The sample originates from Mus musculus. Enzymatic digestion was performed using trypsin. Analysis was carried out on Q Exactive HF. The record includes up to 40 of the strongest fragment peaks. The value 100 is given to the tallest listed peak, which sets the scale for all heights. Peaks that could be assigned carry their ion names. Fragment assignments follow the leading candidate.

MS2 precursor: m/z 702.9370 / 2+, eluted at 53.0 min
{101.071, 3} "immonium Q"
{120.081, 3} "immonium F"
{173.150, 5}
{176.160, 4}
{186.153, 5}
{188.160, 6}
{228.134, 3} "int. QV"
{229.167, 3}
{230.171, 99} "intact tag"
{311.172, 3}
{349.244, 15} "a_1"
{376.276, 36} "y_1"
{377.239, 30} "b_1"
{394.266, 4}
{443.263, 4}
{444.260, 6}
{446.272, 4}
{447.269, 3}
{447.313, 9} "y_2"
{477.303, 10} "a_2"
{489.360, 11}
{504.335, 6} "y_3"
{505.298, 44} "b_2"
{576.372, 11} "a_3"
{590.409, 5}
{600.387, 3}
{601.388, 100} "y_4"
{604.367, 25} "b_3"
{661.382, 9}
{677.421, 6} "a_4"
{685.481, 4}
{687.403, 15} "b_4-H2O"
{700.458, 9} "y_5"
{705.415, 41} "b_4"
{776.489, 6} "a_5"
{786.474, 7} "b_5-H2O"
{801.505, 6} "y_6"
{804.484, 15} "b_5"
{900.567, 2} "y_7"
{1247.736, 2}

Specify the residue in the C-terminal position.
That is lysine (K).

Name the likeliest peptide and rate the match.
* (tmt)-FQVTVPGAK(tmt) (confident)

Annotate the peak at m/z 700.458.
m/z 700.458 is assigned as y_5, that is, the last 5 residues (VPGAK), charge 1+.